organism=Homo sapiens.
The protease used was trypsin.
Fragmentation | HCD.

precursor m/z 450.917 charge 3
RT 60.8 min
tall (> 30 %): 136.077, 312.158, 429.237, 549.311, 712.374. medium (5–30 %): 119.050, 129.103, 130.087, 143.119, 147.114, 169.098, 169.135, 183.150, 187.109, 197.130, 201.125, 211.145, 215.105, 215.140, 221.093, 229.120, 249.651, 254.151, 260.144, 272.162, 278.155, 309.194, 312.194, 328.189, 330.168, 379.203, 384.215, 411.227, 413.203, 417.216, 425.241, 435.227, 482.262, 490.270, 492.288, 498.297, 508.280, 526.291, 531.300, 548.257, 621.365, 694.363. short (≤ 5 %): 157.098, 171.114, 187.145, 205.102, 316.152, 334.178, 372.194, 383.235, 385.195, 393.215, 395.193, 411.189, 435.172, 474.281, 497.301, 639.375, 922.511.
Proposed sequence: VDLTPIYGLTMK
ID confidence: firm, 99%
Modifications: none | Explained intensity: 84% | Bond coverage: 10 of 11 | From protein: Cytochrome P450 1A2 (CYP1A2, P05177) | Organism: Homo sapiens | Measured neutral mass: 1349.729 Da | Residues the ladder does not order: V1-D2
Annotation:
129.103,y1-H2O
130.087,y1-NH3
136.077,Imm-Y
143.119,GL-CO internal
147.114,y1
171.114,GL internal
183.150,PI-CO internal
187.109,a2
187.145,LT-CO internal
197.130,LT-H2O internal
201.125,DL-CO internal
211.145,PI internal
215.105,b2
215.140,LT internal
221.093,YG internal
229.120,DL internal
254.151,GLT-H2O internal
260.144,y2-H2O
272.162,GLT internal
278.155,y2
312.158,DLT-H2O internal
312.194,LTP internal
328.189,b3
330.168,DLT internal
334.178,IYG internal
379.203,y3
411.227,b4-H2O
429.237,b4
435.227,YGLT internal
474.281,y4-H2O
492.288,y4
498.297,a5
508.280,b5-H2O
526.291,b5
531.300,y5-H2O
549.311,y5
621.365,b6-H2O
639.375,b6
694.363,y6-H2O
712.374,y6
922.511,y8